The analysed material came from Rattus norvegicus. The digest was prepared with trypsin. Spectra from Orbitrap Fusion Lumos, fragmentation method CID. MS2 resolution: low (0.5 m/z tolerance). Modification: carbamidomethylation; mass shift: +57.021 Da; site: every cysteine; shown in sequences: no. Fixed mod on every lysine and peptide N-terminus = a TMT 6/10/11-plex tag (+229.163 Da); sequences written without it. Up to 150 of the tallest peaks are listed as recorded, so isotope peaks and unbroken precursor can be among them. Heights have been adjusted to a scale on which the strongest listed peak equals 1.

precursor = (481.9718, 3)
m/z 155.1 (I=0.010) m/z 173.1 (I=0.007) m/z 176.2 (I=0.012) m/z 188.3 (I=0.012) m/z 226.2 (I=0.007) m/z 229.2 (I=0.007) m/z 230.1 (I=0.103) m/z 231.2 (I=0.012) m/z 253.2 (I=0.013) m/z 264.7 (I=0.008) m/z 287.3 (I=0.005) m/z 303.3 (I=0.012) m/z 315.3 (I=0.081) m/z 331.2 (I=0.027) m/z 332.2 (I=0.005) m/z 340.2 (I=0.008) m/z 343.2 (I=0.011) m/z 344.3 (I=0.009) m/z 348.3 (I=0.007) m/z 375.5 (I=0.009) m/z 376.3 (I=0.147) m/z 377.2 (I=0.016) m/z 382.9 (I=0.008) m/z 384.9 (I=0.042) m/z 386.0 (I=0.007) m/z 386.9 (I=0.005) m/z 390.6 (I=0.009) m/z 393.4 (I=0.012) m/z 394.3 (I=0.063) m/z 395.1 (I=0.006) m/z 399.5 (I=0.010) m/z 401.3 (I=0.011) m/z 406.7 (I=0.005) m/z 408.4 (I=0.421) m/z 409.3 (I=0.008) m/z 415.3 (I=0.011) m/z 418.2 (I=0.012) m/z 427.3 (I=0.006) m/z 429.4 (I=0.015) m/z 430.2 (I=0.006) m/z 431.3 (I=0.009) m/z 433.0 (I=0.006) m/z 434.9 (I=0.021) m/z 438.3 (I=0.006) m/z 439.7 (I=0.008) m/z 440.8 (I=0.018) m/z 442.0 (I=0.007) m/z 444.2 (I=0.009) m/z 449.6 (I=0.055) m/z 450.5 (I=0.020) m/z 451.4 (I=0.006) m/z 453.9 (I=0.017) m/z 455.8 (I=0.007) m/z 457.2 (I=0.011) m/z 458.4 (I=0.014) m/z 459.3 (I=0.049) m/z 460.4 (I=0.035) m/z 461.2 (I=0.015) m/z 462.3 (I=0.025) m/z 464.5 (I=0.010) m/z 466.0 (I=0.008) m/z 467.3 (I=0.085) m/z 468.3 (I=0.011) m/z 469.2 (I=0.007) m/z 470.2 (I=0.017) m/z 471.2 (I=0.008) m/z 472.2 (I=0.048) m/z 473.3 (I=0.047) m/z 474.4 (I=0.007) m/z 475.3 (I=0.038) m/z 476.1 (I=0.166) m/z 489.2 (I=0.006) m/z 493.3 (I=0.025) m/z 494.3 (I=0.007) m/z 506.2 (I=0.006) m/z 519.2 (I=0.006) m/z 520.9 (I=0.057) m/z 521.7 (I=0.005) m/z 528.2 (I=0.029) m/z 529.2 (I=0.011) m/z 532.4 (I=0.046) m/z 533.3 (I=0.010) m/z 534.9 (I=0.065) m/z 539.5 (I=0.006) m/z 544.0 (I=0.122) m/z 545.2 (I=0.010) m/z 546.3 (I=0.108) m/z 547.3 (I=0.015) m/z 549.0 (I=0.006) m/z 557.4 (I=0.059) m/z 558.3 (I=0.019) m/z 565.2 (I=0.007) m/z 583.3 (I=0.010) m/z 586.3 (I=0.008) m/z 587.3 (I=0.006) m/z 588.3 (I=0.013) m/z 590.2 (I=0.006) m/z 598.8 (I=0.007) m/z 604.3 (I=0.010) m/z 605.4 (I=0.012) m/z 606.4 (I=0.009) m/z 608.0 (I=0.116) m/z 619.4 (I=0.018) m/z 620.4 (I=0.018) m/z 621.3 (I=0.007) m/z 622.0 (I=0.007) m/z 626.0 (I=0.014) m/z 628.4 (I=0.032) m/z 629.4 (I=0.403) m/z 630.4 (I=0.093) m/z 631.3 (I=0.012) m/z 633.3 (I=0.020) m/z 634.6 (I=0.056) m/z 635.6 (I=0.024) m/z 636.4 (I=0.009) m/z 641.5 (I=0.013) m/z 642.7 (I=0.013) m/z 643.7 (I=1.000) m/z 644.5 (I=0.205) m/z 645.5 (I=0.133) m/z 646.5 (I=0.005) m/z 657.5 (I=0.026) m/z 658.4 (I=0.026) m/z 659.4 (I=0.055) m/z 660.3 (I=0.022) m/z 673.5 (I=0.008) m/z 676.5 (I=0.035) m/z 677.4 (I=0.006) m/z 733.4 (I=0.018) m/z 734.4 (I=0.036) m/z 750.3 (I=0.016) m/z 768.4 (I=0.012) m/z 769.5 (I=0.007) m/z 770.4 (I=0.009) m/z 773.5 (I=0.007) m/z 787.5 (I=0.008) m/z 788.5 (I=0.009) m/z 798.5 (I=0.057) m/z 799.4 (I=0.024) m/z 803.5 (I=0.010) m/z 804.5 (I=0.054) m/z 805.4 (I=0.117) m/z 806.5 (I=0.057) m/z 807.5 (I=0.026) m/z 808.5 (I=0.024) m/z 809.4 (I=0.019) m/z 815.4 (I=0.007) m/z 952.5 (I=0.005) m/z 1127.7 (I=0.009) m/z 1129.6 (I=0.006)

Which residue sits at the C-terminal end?
Residue: lysine (K).

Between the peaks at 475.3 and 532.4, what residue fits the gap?
It works out to 57.1, which fits glycine (G) (residue mass 57.0).

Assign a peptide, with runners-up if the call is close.
TQSLRPGVK (high, 99%)

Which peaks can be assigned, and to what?
y1 376.3
y2 475.3
y3 532.4
y4 629.4
y4^2+ 315.3
y7^2+ 493.3
y8^2+ 557.4
b1 331.2
b2 459.3
b2^2+ 230.1
b3 546.3
b4 659.4
b5^2+ 408.4
b8^2+ 534.9
b3-H2O 528.2
b5-NH3 798.5
prec-H2O^3+ 476.1
y1 isotope 377.2
b3-H2O isotope 529.2
y3 isotope 533.3
b3 isotope 547.3
y4 isotope 630.4
b4 isotope 660.3
b5-NH3 isotope 799.4

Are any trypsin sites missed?
No, none.

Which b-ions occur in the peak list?
b1, b2, b3, b4, b5 and b8.